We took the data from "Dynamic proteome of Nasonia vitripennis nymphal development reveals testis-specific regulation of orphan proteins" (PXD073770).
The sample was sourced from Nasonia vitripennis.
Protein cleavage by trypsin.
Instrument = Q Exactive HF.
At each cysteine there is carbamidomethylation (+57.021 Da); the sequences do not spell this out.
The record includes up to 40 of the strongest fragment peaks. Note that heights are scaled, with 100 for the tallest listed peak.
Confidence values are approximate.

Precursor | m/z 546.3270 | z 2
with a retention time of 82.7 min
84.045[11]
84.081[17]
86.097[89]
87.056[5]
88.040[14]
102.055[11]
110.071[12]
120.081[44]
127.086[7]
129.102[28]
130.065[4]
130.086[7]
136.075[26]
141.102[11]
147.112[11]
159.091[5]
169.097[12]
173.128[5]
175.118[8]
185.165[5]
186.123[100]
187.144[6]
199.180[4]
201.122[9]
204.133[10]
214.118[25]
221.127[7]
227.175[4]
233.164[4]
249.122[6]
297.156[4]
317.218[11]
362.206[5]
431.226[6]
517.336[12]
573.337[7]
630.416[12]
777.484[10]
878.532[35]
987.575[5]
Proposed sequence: NVTFLSLLGK (confidence 99%)
Formula: C51H86N12O14 | Error: +0.7 ppm | Matched intensity: 75% | Bond coverage: 7 of 9 | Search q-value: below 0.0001 | Measured neutral mass: 1090.639 Da | Residues the ladder does not order: N1-V2, S6-L7
Fragment annotation: 147.112 -> y1, 204.133 -> y2, 317.218 -> y3, 517.336 -> y5, 630.416 -> y6, 777.484 -> y7, 878.532 -> y8, 214.118 -> b2, 129.102 -> y1-18, 130.086 -> y1-17, 297.156 -> b3-18, 87.056 -> a1, 186.123 -> a2, 173.128 -> int VT-28, 199.180 -> int LL-28, 201.122 -> int VT, 221.127 -> int TF-28, 227.175 -> int LL, 249.122 -> int TF, 362.206 -> int TFL, 84.081 -> K-17 immonium, 86.097 -> L/I immonium, 120.081 -> F immonium